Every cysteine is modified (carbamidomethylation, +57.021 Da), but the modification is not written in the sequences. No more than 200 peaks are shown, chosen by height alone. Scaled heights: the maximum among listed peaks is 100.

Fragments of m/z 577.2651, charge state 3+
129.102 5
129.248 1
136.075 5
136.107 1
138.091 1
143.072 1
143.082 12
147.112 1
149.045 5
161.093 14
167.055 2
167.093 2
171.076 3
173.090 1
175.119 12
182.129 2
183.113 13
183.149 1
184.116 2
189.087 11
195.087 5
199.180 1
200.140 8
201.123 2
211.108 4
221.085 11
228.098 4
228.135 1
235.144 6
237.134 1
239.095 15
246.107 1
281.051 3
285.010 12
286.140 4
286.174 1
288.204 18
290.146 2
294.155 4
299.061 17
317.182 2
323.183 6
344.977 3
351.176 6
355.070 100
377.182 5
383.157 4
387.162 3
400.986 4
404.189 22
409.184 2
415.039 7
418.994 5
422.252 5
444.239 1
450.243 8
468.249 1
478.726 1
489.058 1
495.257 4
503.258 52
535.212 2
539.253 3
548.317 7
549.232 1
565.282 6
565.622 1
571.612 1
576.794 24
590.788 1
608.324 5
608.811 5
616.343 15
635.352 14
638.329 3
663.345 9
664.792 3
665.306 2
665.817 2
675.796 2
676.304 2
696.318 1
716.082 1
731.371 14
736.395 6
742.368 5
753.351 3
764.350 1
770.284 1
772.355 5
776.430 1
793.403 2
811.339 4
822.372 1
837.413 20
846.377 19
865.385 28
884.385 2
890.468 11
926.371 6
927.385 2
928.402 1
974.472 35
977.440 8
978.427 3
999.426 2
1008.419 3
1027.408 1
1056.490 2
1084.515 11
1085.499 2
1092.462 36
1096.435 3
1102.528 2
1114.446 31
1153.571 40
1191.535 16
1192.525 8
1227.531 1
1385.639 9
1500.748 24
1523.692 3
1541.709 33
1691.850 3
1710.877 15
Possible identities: {"STGVGHVDMDDIVNDR": 0.99}
Mods: none | Theoretical neutral mass: 1728.7737 Da | Precursor mass error: -0.1 ppm | Backbone bonds with an ion: 13 of 15 | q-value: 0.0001 | Measured neutral mass: 1728.773 Da | Residues the ladder does not order: S1-T2, V4-G5
Fragment matches: 175.119 (y1 +R); 290.146 (y2 +D); 404.189 (y3 +N); 503.258 (y4 +V); 616.343 (y5 +I); 731.371 (y6 +D); 977.440 (y8 +MD); 1092.462 (y9 +D); 1191.535 (y10 +V); 664.792 (y11++ +H); 1541.709 (y14 +GVG); 189.087 (b2 +ST); 246.107 (b3 +G); 539.253 (b6 +VGH); 638.329 (b7 +V); 753.351 (b8 +D); 377.182 (b8++); 884.385 (b9 +M); 999.426 (b10 +D); 1114.446 (b11 +D); 1227.531 (b12 +I); 387.162 (y3-NH3); 1523.692 (y14-H2O); 171.076 (b2-H2O); 228.098 (b3-H2O); 1096.435 (b11-H2O); 161.093 (a2); 294.155 (internal VGH); 351.176 (internal GVGH); 409.184 (internal GHVD)

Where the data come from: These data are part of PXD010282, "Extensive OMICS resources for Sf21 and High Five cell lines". The study's record names Spodoptera frugiperda and Trichoplusia ni. Protein digestion was performed with trypsin. Fragments with a clear isotope pattern were recalculated as singly charged ions.